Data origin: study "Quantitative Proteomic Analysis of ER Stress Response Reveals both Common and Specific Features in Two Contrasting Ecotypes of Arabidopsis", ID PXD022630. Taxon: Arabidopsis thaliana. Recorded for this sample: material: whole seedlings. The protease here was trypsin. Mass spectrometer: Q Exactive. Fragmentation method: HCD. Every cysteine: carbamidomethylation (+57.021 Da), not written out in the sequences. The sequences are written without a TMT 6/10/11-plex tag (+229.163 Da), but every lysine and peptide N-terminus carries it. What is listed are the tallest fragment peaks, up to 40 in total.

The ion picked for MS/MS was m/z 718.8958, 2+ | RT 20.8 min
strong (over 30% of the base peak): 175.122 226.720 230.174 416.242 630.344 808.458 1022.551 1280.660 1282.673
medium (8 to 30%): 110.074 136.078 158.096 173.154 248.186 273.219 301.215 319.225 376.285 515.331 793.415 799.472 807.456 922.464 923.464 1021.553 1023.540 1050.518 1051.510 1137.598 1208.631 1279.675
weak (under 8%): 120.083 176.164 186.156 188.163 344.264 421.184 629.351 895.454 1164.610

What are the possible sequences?
AN(deam)VDYEQIVR
Assignment confidence: firm

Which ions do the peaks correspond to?
136.078 (immonium Y), 158.096 (y(1)-17), 175.122 (y(1)), 230.174 (intact tag), 273.219 (a(1)), 301.215 (b(1)), 416.242 (b(2)), 421.184 (int(YEQ)), 515.331 (y(4)), 630.344 (b(4)), 793.415 (b(5)), 807.456 (y(6)), 922.464 (b(6)), 923.464 (b(6)+i), 1021.553 (y(8)), 1050.518 (b(7))

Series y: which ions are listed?
y1, y4, y6 and y8.

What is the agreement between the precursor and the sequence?
Error +18.1 ppm vs. calculated m/z 718.8828.

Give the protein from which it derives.
S-adenosylmethionine synthase 4 (METK4, Q9LUT2), residues 61 to 70.

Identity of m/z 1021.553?
m/z 1021.553 = y(8); the last 8 residues (VDYEQIVR), charge 1+.